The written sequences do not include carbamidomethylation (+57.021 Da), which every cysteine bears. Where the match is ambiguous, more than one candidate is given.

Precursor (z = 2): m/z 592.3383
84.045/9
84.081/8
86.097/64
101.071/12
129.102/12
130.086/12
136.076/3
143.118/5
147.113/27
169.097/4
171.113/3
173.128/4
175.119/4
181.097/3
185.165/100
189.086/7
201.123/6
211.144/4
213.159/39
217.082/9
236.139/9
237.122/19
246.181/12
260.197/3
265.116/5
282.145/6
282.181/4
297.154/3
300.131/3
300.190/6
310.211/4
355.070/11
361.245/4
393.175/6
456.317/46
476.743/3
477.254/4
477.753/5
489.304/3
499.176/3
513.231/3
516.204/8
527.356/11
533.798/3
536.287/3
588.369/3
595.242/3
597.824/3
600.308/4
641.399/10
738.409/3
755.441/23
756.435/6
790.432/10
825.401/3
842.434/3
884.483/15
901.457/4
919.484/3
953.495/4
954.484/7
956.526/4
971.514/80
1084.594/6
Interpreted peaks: 147.113 y1 +K, 246.181 y2 +V, 456.317 y4 +PI, 527.356 y5 +A, 641.399 y6 +N, 755.441 y7 +N, 884.483 y8 +E, 971.514 y9 +S, 1084.594 y10 +L, 213.159 b2 +VL, 300.190 b3 +S, 825.401 b8, 129.102 y1-H2O, 130.086 y1-NH3, 738.409 y7-NH3, 953.495 y9-H2O, 954.484 y9-NH3, 477.254 y9-H2O 2+, 533.798 y10-H2O 2+, 282.181 b3-H2O, 185.165 a2, 169.097 internal-AP, 173.128 internal-LS-CO, 189.086 internal-SE-CO, 201.123 internal-LS, 211.144 internal-PI, 217.082 internal-SE, 300.131 internal-NNA, 310.211 internal-PIV, 84.045 immonium E-H2O, 84.081 immonium K-NH3, 86.097 immonium L/I
Interpretation: VLSENNAPIVK (99%)
Modified residues: none
Explained intensity: 77%
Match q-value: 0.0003
Measured neutral mass: 1182.662 Da

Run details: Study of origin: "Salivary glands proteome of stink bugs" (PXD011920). The sample: material: salivary glands (mature females); extract: soluble protein, trypsin digest. Cleavage enzyme: trypsin. Data acquired on Q Exactive Plus.